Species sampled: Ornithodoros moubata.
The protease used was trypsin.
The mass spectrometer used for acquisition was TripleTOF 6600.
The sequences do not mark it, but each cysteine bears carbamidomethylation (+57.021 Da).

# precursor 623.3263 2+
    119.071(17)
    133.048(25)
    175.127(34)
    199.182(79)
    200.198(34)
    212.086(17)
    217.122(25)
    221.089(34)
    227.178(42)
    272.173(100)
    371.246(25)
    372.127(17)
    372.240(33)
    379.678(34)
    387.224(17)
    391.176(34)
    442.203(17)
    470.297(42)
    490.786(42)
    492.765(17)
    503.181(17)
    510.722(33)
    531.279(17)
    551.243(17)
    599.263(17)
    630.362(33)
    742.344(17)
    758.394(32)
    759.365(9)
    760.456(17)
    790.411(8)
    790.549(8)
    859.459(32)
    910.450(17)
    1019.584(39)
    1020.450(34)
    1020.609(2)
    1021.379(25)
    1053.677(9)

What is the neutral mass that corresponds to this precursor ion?
1244.638 Da = 2 × (m/z − 1.00728).

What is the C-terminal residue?
Arginine, R.

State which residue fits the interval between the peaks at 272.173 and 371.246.
The two peaks differ by 99.073; this matches valine (V), residue mass 99.068.

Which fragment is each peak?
{"y1+ +R": 175.127, "y2+ +P": 272.173, "y3+ +V": 371.246, "y4+ +V": 470.297, "y5+ +C": 630.362, "y6+ +Q": 758.394, "y7+ +T": 859.459, "b2+ +IL": 227.178, "b3+ +C": 387.224, "a2+": 199.182, "imm(C(cam))": 133.048}

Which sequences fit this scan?
ILCTQCVVPR (confidence 0.99)

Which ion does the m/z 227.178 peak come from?
Peak m/z 227.178 -> b2+: the first 2 residues (IL), charge 1+.

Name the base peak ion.
The m/z 272.173 peak is y2+, meaning the last 2 residues (PR), charge 1+.

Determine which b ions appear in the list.
b2 and b3.